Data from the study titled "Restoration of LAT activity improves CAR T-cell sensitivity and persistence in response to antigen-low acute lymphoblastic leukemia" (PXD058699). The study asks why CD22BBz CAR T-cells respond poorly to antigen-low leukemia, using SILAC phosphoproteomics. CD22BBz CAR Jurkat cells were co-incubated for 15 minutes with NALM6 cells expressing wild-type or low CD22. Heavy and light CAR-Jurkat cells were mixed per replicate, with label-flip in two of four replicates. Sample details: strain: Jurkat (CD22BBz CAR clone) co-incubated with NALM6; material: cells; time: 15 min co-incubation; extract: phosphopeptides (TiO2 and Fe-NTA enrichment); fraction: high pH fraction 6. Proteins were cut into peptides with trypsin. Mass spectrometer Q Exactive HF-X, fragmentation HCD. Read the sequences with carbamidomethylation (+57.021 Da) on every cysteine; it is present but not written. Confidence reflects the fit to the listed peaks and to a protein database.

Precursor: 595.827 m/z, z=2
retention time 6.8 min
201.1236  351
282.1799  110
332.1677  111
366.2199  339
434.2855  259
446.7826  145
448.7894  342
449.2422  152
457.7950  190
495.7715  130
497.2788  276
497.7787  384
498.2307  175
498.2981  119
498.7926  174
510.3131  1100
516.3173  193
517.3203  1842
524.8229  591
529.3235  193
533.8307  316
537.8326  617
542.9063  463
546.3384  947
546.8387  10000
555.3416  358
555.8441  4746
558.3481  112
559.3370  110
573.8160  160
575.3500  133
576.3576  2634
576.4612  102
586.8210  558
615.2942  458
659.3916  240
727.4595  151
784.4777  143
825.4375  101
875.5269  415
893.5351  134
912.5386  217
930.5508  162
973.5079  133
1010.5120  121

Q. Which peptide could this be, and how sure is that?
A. TVAR(+6.02)T(+79.97)PLGQR(+6.02), probability 99%

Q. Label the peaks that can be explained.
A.
m/z 201.1236: b2
m/z 366.2199: y3
m/z 434.2855: b4
m/z 446.7826: y8-H3PO4(2+)
m/z 495.7715: y8(2+)
m/z 517.3203: b5-H3PO4
m/z 546.8387: precursor-H3PO4(2+)
m/z 559.3370: y5-NH3
m/z 576.3576: y5
m/z 586.8210: precursor-H2O(2+)
m/z 615.2942: b5
m/z 659.3916: y6-H3PO4
m/z 727.4595: b7-H3PO4
m/z 784.4777: b8-H3PO4
m/z 825.4375: b7
m/z 912.5386: b9-H3PO4
m/z 973.5079: y8-NH3
m/z 1010.5120: b9

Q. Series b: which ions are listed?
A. b2, b4, b5, b7 and b9.

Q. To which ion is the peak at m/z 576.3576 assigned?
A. The ion y5 gives the peak at m/z 576.3576; it corresponds to the last 5 residues (PLGQR), charge 1+.

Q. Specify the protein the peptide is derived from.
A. Serine/arginine repetitive matrix protein 2 (SRRM2, Q9UQ35), residues 1527 to 1536.

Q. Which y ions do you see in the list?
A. y3, y5 and y8.